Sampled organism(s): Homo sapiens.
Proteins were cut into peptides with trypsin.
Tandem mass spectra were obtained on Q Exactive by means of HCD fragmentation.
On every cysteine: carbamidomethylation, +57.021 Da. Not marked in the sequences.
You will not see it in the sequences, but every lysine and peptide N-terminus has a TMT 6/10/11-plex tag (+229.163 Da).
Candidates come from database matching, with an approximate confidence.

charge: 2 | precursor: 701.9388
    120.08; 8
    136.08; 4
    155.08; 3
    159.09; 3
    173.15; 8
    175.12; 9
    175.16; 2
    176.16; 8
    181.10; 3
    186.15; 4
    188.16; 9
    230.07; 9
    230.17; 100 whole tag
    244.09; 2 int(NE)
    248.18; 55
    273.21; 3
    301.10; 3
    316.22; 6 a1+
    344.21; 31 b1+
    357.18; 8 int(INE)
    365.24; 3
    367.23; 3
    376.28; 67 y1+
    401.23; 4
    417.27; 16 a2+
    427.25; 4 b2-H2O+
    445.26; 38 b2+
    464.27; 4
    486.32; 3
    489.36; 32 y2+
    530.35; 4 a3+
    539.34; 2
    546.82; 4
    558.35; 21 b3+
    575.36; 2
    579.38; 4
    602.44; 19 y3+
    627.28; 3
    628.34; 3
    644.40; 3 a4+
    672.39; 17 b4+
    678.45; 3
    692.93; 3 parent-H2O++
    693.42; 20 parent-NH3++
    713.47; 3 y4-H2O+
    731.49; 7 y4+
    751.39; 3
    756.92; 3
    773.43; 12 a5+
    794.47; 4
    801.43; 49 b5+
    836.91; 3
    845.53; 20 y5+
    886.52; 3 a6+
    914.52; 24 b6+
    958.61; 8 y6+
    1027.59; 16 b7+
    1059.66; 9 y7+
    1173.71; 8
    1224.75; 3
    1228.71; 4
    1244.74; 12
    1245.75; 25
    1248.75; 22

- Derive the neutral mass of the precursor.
  Applying (m/z − 1.00728) × 2 yields 1401.863 Da.

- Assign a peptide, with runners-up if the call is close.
  NTINEIIK, probability 0.99

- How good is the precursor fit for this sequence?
  The mass error is +2.4 ppm, as the calculated m/z is 701.9371.

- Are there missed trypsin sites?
  No site was missed.